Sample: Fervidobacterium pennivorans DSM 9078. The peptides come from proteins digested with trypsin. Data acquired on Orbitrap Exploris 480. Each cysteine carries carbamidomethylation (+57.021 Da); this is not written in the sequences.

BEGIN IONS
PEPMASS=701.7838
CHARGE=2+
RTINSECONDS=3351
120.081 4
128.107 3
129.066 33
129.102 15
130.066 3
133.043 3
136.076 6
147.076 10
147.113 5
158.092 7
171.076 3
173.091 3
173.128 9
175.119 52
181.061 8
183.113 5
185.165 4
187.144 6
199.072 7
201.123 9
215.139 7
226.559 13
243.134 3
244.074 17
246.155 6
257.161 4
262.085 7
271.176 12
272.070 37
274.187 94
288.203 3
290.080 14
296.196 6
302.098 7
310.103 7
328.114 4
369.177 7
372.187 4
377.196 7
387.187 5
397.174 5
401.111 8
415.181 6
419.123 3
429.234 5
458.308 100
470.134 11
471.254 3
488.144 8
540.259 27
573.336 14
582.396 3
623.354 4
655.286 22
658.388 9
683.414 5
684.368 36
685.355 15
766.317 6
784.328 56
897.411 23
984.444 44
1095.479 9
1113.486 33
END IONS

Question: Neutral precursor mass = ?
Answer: (m/z − 1.00728) × 2 = 1401.553 Da.

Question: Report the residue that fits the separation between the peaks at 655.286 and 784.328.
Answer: Spacing 129.042 -> glutamate (E), residue mass 129.043.

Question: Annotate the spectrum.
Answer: 133.043 (immonium C(cam)) | 136.076 (immonium Y) | 158.092 (y1-17) | 173.128 (SI-28 internal) | 175.119 (y1) | 183.113 (SI-18 internal) | 201.123 (SI internal) | 215.139 (IE-28 internal) | 243.134 (IE internal) | 246.155 (y2) | 262.085 (a2) | 272.070 (b2-18) | 290.080 (b2) | 377.196 (y3) | 401.111 (b3-18) | 419.123 (b3) | 488.144 (b4-18) | 540.259 (y4) | 655.286 (y5) | 766.317 (y6-18) | 784.328 (y6) | 897.411 (y7) | 984.444 (y8) | 1095.479 (y9-18) | 1113.486 (y9)

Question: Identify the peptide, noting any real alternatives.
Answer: ECESIEDYMAR [0.99]

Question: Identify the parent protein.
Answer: NADH:ubiquinone oxidoreductase, NADH-binding (51 kD) subunit (Ferpe_0861, H9UBT2), residues 164 to 174.